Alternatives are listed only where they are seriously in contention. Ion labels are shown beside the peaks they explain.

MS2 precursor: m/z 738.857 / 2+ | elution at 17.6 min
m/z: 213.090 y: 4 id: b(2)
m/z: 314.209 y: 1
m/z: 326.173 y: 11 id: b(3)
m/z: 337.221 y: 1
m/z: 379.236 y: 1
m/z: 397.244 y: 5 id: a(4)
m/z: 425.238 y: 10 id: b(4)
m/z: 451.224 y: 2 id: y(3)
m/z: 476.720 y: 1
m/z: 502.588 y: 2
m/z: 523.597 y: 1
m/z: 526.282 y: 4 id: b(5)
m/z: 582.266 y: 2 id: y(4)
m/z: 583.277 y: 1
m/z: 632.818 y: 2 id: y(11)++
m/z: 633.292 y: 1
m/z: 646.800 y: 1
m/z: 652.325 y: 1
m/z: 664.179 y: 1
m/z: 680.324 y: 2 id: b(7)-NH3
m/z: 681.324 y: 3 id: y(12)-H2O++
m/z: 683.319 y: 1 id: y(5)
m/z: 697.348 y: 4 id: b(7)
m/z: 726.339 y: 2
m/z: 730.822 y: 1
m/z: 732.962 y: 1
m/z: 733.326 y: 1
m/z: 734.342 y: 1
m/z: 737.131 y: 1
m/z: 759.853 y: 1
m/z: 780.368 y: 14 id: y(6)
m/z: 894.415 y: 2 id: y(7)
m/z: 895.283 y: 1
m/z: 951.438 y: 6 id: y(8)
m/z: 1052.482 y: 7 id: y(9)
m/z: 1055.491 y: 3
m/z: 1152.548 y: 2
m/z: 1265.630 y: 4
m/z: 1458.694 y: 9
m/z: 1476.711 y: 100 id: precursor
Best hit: PDLVTGNPTMFER (confidence 0.99)
Modified residues: none
Formula: C64H101N17O21S
Explained intensity: 81%
Cleavages seen: 9 of 12
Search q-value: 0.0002
Neutral mass: 1475.699 Da

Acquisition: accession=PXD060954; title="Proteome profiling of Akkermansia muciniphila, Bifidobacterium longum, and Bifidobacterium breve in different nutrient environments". In terms of species, the sample is from Akkermansia muciniphila ATCC BAA-835. Experimental condition: strain: ATCC BAA-835; treatment: monoculture; medium: BHI base medium; material: cell pellet; time: 24 h. The proteins underwent trypsin digestion. MS/MS acquired on timsTOF Pro.